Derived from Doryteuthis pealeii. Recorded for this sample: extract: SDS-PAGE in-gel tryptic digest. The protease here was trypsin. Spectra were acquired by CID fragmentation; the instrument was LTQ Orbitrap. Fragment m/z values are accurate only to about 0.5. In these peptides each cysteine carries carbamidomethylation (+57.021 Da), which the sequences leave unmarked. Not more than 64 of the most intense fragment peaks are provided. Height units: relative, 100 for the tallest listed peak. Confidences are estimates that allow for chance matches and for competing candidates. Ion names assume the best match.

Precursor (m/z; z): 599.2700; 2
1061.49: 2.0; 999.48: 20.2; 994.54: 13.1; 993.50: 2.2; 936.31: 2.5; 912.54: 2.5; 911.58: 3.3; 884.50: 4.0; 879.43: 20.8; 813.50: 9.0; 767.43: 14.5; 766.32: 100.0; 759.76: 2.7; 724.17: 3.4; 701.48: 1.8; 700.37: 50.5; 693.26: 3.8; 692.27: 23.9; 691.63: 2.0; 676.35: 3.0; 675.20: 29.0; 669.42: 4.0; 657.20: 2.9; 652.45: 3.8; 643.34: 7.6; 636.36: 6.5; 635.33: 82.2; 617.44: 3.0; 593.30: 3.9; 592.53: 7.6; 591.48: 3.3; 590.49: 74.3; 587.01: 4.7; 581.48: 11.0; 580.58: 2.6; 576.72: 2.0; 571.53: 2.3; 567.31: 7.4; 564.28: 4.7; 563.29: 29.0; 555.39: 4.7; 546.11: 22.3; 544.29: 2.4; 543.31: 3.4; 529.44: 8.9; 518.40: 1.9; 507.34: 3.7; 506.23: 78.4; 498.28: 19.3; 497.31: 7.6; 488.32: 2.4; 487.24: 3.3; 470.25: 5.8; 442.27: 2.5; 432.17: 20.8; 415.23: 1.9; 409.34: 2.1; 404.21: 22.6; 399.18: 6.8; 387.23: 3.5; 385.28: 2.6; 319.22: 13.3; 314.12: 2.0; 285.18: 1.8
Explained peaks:
- y3 +M(ox)SR, 409.34
- y4 +P, 506.23
- y5 +E, 635.33
- y6 +M, 766.32
- y7 +L, 879.43
- y8 +N, 993.50
- y8^2, 497.31
- b3 +FGN, 319.22
- b4 +L, 432.17
- b5 +M, 563.29
- b6 +E, 692.27
- b8 +PM(ox), 936.31
- b4-NH3, 415.23
- b6-NH3, 675.20
- a4, 404.21
- prec-H2O^2, 590.49
- y4 M+1, 507.34
- b5 M+1, 564.28
- y5 M+1, 636.36
- b6-NH3 M+1, 676.35
- b6 M+1, 693.26
- y6 M+1, 767.43
Peptide: FGNLMEPM(ox)SR
Assignment confidence: 0.99
Mods: oxidation on M8; Precursor mass error: -5.3 ppm; Intensity explained: 67%; Backbone bonds with an ion: 7 of 9; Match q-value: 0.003; Measured neutral mass: 1196.525 Da; Residues the ladder does not order: F1-G2, S9-R10